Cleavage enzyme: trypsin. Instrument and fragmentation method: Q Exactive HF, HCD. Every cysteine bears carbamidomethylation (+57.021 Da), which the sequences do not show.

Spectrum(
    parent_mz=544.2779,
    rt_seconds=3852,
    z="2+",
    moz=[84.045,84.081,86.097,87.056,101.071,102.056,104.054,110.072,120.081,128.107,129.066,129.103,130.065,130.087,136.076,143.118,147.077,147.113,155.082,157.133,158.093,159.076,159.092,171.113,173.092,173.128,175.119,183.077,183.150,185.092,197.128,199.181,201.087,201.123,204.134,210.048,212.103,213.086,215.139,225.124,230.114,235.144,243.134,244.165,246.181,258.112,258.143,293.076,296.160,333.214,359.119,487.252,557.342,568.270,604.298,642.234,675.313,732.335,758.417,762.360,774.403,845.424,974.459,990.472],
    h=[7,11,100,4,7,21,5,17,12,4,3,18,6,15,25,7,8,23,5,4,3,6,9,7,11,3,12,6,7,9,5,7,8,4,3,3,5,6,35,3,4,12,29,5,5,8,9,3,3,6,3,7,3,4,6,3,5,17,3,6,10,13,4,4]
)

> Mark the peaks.
147.113 y1 +K | 487.252 y4 +PNE | 675.313 y6 +MG | 732.335 y7 +G | 845.424 y8 +I | 974.459 y9 +E | 243.134 b2 +IE | 129.103 y1-H2O | 130.087 y1-NH3 | 258.143 y2-H2O | 225.124 b2-H2O | 215.139 a2 | 143.118 internal IG-CO | 155.082 internal GP | 171.113 internal IG | 212.103 internal PN | 84.045 Imm-E-H2O | 84.081 Imm-K-NH3 | 86.097 Imm-L/I | 87.056 Imm-N | 102.056 Imm-E | 104.054 Imm-M

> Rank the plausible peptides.
IEIGMGPNEK
Reliability: secure, 99%